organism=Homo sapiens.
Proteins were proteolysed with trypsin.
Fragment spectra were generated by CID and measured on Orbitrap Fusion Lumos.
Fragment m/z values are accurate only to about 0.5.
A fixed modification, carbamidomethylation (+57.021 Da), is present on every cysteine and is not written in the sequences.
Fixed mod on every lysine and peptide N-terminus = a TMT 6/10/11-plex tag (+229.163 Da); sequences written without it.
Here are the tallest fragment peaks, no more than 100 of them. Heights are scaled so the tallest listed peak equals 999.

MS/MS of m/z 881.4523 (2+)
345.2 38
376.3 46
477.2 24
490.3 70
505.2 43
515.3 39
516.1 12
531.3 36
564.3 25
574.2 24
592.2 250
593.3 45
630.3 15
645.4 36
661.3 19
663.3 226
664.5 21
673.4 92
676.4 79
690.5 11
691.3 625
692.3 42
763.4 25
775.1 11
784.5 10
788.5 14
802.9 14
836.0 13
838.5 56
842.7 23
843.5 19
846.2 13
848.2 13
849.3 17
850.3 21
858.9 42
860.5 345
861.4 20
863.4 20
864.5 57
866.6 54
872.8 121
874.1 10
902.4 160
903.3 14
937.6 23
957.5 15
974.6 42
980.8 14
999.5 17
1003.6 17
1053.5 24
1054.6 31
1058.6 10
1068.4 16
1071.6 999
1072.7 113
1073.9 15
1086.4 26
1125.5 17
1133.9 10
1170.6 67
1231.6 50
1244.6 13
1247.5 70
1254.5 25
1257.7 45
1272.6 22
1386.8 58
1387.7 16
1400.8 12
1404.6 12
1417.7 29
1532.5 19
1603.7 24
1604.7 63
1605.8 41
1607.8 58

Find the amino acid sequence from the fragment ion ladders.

The precursor ion at m/z 881.4523 carries charge 2+, so its neutral mass is 1760.890 Da.

y series (read from the C-terminus; start 19.018, water plus a proton):
y1 376.3: +357.3 = K(+229.16)
y2 490.3: +114.0 = N
y3 676.4: +186.1 = W
y4 763.4: +87.0 = S
y5 860.5: +97.1 = P
y6 974.6: +114.1 = N
y7 1071.6: +97.0 = P
y8 1170.6: +99.0 = V
y9 1257.7: +87.1 = S
y10 1417.7: +160.0 = C(+57.02)
MH+ exceeds the last y ion by 344.2, corresponding to D with the terminal +229.16

b series, read from the N-terminus, starting from a proton (1.007):
b1 345.2: +344.2 = D with the terminal +229.16
b2 505.2: +160.0 = C(+57.02)
b3 592.2: +87.0 = S
b4 691.3: +99.1 = V
b6 902.4: +211.1 = possibly N + P
b7 999.5: +97.1 = P
b8 1086.4: +86.9 = S
b9 1272.6: +186.2 = W
The last b ion falls 471.3 short of MH+ minus water, which corresponds to possibly K(+229.16) + N

The assignment is DCSVPNPSWNK, and calculation gives its mass as 1760.892 Da.

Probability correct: 99%
Fragment ions: 345.2 is b1 | 376.3 is y1 | 477.2 is a2 | 490.3 is y2 | 505.2 is b2 | 564.3 is a3 | 574.2 is b3-H2O | 592.2 is b3 | 593.3 is b3 isotope | 663.3 is a4 | 673.4 is b4-H2O | 676.4 is y3 | 691.3 is b4 | 692.3 is b4 isotope | 763.4 is y4 | 860.5 is y5 | 861.4 is y5 isotope | 902.4 is b6 | 903.3 is b6 isotope | 974.6 is y6 | 999.5 is b7 | 1053.5 is y7-H2O | 1054.6 is y7-NH3 | 1071.6 is y7 | 1072.7 is y7 isotope | 1086.4 is b8 | 1170.6 is y8 | 1254.5 is b9-H2O | 1257.7 is y9 | 1272.6 is b9 | 1417.7 is y10